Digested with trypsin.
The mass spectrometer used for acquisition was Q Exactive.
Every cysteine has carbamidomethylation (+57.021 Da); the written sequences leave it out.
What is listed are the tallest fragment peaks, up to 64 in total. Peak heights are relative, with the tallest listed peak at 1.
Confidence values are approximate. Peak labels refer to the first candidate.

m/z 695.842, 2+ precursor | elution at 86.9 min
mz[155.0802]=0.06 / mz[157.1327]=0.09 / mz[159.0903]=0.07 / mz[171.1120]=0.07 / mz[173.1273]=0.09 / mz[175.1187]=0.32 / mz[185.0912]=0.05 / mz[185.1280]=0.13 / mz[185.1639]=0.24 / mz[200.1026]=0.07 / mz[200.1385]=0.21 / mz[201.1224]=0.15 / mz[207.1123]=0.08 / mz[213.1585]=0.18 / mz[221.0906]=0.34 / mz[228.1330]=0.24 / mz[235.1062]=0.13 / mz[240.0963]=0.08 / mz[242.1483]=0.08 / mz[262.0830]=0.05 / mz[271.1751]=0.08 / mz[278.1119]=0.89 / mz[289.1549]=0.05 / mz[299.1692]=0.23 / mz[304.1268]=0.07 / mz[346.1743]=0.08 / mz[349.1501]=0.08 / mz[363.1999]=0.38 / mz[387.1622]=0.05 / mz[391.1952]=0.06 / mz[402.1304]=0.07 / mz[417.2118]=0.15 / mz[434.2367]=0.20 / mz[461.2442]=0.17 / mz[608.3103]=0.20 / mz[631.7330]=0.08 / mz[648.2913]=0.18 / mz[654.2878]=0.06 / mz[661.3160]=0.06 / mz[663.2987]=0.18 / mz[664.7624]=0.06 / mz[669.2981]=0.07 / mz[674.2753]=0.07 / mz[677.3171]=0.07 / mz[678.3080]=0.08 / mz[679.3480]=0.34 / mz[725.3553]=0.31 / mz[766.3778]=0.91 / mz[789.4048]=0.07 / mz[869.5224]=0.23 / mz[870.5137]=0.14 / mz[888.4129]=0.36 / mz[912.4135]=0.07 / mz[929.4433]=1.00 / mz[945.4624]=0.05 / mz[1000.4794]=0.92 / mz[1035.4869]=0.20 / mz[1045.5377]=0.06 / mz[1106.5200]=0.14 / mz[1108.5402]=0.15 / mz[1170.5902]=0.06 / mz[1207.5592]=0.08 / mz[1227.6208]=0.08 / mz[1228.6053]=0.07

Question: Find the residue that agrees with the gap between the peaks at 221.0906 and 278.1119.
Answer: Spacing 57.0213 -> glycine (G), residue mass 57.0215.

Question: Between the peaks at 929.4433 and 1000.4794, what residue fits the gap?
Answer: The gap equals 71.0361 and corresponds to alanine (A), which has a residue mass of 71.0371.

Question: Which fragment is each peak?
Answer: 157.1327 (internal-LA-CO); 171.1120 (internal-GL); 175.1187 (y1); 185.1280 (internal-LA); 200.1026 (internal-AQ); 207.1123 (internal-AY-CO); 221.0906 (b2); 228.1330 (internal-GGL); 235.1062 (internal-AY); 242.1483 (internal-GLA); 278.1119 (b3); 299.1692 (internal-GGLA); 363.1999 (a4); 391.1952 (b4); 461.2442 (y4); 608.3103 (y5); 679.3480 (y6); 766.3778 (y7); 912.4135 (b9-H2O); 929.4433 (y8); 1000.4794 (y9); 1170.5902 (y11)

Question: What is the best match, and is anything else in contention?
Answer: YGGLAYSAFAQSR (prob. 99%)

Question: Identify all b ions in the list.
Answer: b2, b3 and b4.